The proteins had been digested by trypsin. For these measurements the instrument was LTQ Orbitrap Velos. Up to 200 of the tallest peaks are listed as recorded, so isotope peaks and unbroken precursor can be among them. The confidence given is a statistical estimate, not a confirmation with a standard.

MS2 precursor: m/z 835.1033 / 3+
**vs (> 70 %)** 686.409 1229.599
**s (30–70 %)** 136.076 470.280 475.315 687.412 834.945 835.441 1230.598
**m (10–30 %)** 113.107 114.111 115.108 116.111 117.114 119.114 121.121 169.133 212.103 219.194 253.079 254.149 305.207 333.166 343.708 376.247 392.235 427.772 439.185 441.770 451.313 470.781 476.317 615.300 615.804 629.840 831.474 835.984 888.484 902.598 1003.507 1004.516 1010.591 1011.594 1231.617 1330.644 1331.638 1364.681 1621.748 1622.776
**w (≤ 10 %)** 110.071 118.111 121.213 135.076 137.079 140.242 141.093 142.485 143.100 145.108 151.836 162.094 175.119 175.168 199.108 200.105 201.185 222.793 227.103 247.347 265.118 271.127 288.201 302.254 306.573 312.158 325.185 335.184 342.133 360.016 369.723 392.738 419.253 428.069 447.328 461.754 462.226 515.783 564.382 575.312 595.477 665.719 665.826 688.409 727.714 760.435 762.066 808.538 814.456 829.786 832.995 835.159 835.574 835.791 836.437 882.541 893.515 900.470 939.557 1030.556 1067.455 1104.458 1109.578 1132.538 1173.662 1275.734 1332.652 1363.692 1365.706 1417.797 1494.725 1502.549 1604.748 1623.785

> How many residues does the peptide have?
21 amino acid residues.

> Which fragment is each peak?
b4 686.409, y11 1229.599, b2 475.315, y11 isotope 1230.598, imm Y 136.076, b4 isotope 687.412, reporter 121.121, b8 1010.591, b1 376.247, y12 isotope 1331.638, reporter 115.108, y12 1330.644, reporter 117.114, reporter 113.107, reporter 114.111, b2 isotope 476.317, b8 isotope 1011.594, reporter 116.111, int PVG 254.149, y11++ 615.300, y11++ isotope 615.804, int PN 212.103, y8 888.484, y9 1003.507, reporter 119.114, y9 isotope 1004.516, y15 1621.748, b4 2nd isotope 688.409, reporter 118.111, y10 1132.538, b9 1173.662, b6 882.541, y1 175.119, y12 2nd isotope 1332.652, b7 939.557, int TP 199.108, a2 447.328, int PVGA 325.185, int PE 227.103, y15-NH3 1604.748, y5 575.312, y12++ 665.826, int YT 265.118, imm Y isotope 137.079, y4 462.226

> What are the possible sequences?
[+304.2054]-AVPNPVGAYTPEDEALLESAR [99%]

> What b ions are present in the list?
b1, b2, b4, b6, b7, b8 and b9.

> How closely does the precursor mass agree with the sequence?
Compared with the calculated m/z (835.1042), the error amounts to -1.1 ppm.